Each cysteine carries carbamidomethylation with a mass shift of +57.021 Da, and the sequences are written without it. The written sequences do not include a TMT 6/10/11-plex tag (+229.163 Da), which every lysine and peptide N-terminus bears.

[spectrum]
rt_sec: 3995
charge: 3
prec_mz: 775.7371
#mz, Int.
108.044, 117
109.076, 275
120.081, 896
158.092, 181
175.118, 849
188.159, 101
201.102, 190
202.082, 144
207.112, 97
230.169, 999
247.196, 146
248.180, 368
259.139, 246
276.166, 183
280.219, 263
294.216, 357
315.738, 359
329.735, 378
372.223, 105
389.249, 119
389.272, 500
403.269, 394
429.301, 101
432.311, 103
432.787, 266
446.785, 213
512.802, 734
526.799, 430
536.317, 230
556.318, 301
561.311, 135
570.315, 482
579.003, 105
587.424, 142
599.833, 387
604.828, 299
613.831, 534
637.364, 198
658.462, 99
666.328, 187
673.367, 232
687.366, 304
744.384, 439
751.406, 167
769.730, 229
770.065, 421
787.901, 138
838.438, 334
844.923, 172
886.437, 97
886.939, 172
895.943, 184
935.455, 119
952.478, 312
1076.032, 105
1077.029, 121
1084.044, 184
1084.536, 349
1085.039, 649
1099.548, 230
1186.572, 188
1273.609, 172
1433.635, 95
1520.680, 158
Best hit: KAFSCSSFNSNTFLTR
How sure: very strong, 99%
Monoisotopic mass: 2324.1989 Da
Explained intensity: 64%
Bond coverage: 15 of 15
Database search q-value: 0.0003
From protein: Ran GTPase-activating protein 1 (Rangap1, P46061)
Protein positions: 502-517
Protein's organism: Mus musculus
Fragment annotation:
120.081  F immonium
158.092  y1-NH3
175.118  y1
202.082  int(NS)
230.169  tag ion
259.139  y2-NH3
276.166  y2
294.216  b1²⁺
329.735  b2²⁺
372.223  y3-NH3
389.249  y3
403.269  b3²⁺
446.785  b4²⁺
526.799  b5²⁺
536.317  y4
561.311  b6-H2O²⁺
570.315  b6²⁺
587.424  b1
604.828  b7-H2O²⁺
613.831  b7²⁺
637.364  y5
658.462  b2
687.366  b8²⁺
744.384  b9²⁺
751.406  y6
769.730  prec-H2O³⁺
770.065  prec-NH3³⁺
787.901  b10²⁺
838.438  y7
844.923  b11²⁺
886.437  b12-H2O²⁺
886.939  b12-NH3²⁺
935.455  y8-NH3
952.478  y8
1099.548  y9
1186.572  y10
1273.609  y11
1433.635  y12
1520.680  y13

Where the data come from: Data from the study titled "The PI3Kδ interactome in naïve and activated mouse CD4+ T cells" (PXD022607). Material from Mus musculus was analysed. Recorded for this sample: material: CD4+ T cell blasts; extract: streptavidin affinity purification; mixed: p110δ-AviTag vs control pull-down, unstimulated vs TCR-stimulated. Protease for the digest: trypsin. Instrument used: Q Exactive Plus. Fragmentation used: HCD.